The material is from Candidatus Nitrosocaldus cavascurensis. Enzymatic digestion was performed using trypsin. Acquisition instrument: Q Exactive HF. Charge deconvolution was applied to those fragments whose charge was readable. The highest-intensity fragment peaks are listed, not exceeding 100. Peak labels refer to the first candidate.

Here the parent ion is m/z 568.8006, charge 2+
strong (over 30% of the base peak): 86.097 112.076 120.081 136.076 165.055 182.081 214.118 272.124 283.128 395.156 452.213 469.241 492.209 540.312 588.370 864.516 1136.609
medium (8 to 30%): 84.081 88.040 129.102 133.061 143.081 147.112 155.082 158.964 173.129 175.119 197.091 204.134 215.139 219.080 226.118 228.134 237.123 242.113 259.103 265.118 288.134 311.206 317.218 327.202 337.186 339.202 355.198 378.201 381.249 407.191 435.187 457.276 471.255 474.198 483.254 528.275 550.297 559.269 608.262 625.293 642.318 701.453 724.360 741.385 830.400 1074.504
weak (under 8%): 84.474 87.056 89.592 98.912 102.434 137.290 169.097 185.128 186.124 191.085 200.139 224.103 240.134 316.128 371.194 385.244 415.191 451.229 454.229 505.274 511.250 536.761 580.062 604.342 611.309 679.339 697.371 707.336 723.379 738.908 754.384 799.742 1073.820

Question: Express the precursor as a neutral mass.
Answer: 1135.587 Da, found by subtracting 1.00728 from the m/z and multiplying the difference by 2.

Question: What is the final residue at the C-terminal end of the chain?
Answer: Tyrosine, Y.

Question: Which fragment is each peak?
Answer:
y1 182.081
y2 283.128
b2 214.118
b3 327.202
b5 471.255
b6 528.275
b7 642.318
b8 741.385
y2-H2O 265.118
y3-H2O 378.201
b2-NH3 197.091
b5-NH3 454.229
b6-NH3 511.250
b7-NH3 625.293
b8-H2O 723.379
b8-NH3 724.360
a2 186.124
int(SGN) 259.103
immonium L/I 86.097
immonium N 87.056
immonium Y 136.076

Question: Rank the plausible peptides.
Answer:
1. VNLGSGNVLTY: 99%

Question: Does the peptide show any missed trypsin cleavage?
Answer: Count: 0.

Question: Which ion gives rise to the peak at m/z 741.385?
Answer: m/z 741.385, ion b8, the first 8 residues (VNLGSGNV), charge 1+.